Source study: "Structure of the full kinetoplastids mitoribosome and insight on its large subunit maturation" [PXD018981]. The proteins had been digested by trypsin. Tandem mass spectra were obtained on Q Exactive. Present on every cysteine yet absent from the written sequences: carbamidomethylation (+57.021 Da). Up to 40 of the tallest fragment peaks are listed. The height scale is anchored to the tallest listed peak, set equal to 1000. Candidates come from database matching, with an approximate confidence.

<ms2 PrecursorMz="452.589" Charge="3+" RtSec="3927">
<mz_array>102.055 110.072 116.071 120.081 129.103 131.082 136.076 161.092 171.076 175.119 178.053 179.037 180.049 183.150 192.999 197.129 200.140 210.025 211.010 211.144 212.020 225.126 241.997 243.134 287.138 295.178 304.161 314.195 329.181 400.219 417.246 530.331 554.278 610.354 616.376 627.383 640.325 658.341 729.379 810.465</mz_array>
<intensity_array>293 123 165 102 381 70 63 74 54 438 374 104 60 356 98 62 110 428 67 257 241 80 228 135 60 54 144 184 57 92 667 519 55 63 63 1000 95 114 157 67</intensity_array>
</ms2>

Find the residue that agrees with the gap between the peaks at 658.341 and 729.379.
The peaks are 71.038 apart, matching alanine (A) with residue mass 71.037.

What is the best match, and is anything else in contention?
AKELESAPLIER (98%)

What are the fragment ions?
175.119 -> y1; 304.161 -> y2; 417.246 -> y3; 530.331 -> y4; 627.383 -> y5; 314.195 -> y5^2; 200.140 -> b2; 329.181 -> b3; 658.341 -> b6; 729.379 -> b7; 287.138 -> y2-NH3; 400.219 -> y3-NH3; 610.354 -> y5-NH3; 554.278 -> b5-NH3; 640.325 -> b6-H2O; 183.150 -> internal-PL-CO; 211.144 -> internal-PL; 243.134 -> internal-EL; 102.055 -> Imm-E

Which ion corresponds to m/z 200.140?
The signal at m/z 200.140 corresponds to b2, namely the first 2 residues (AK), charge 1+.

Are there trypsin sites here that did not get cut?
1: after K2.

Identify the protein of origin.
Ribosomal protein L11, putative (LtaPh_2722900, A0A640KJI4, Leishmania tarentolae), residues 230 to 241.